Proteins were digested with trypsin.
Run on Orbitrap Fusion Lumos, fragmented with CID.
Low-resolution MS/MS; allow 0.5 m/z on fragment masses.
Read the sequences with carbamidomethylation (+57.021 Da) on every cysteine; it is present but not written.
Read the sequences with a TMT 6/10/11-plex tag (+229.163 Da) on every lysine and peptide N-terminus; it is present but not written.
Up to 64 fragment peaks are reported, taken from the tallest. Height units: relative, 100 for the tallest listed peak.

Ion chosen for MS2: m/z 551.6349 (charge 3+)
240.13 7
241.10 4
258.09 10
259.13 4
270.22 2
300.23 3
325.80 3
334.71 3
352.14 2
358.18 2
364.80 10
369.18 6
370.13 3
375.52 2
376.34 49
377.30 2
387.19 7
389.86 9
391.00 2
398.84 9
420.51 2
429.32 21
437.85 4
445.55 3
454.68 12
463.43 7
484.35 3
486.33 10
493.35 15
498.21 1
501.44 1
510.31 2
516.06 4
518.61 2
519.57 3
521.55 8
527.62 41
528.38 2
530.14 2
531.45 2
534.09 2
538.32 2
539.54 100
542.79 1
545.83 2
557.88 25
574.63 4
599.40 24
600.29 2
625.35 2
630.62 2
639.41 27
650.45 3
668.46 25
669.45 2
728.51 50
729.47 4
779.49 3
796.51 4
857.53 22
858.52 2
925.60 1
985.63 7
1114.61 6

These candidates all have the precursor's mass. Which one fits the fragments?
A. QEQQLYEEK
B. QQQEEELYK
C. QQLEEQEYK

Answer: C, QQLEEQEYK. Matched b and y fragment ions: 4 for A, 7 for B and 17 for C.

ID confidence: 99%
Peaks accounted for:
376.34: y1 +K
539.54: y2 +Y
668.46: y3 +E
334.71: y3++
796.51: y4 +Q
398.84: y4++
925.60: y5 +E
463.43: y5++
527.62: y6++ +E
358.18: b1 +Q
486.33: b2 +Q
599.40: b3 +L
728.51: b4 +E
364.80: b4++
857.53: b5 +E
429.32: b5++
985.63: b6 +Q
493.35: b6++
1114.61: b7 +E
557.88: b7++
650.45: y3-H2O
779.49: y4-NH3
389.86: y4-H2O++
484.35: b6-H2O++
639.41: b8++ or y8-H2O++
377.30: y1 M+1
600.29: b3 M+1
669.45: y3 M+1
729.47: b4 M+1
858.52: b5 M+1